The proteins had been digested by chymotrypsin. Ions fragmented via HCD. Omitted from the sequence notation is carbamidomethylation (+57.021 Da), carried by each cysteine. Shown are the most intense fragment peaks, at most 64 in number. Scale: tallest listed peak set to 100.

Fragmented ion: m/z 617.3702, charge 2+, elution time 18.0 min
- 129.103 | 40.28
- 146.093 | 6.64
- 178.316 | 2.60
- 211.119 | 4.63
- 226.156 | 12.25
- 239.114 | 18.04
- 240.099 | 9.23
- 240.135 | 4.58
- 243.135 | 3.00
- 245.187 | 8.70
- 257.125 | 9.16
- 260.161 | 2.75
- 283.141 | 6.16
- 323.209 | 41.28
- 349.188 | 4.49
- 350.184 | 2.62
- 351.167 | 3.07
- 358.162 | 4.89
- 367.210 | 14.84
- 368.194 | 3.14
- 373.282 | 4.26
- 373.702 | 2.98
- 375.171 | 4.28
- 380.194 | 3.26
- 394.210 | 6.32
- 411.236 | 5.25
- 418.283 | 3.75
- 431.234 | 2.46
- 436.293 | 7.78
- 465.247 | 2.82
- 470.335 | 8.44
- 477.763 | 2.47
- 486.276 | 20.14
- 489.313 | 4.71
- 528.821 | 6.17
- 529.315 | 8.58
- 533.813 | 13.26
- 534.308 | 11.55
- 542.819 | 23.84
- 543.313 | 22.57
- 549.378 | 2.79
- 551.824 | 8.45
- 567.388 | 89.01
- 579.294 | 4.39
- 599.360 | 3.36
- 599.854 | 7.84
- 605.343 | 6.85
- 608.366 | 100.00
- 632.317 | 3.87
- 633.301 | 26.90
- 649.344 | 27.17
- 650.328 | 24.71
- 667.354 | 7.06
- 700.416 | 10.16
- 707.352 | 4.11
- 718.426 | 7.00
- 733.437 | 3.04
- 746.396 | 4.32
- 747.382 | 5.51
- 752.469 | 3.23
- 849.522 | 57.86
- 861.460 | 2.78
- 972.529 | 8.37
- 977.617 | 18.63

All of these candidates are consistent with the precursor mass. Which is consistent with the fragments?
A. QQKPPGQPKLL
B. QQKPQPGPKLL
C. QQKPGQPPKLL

Answer C: QQKPGQPPKLL. b and y ions with a match: 11 for A, 11 for B and 13 for C.

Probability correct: 99%
Peak identities: 245.187 [y2]; 373.282 [y3]; 470.335 [y4]; 567.388 [y5]; 752.469 [y7]; 849.522 [y8]; 977.617 [y9]; 489.313 [y9(2+)]; 257.125 [b2]; 667.354 [b6]; 861.460 [b8]; 431.234 [b8(2+)]; 551.824 [b10(2+)]; 239.114 [b2-18]; 240.099 [b2-17]; 367.210 [b3-18]; 368.194 [b3-17]; 465.247 [b4-17]; 649.344 [b6-18]; 650.328 [b6-17]; 746.396 [b7-18]; 747.382 [b7-17]; 373.702 [b7-18(2+)]; 972.529 [b9-17]; 486.276 [b9-18(2+)]; 542.819 [b10-18(2+)]; 543.313 [b10-17(2+)]; 608.366 [p-18(2+)]; 226.156 [internal-KP]; 283.141 [internal-PGQ]; 323.209 [internal-PPK]; 380.194 [internal-PGQP]; 411.236 [internal-QKPG]; 436.293 [internal-PPKL]; 605.343 [internal-PGQPPK]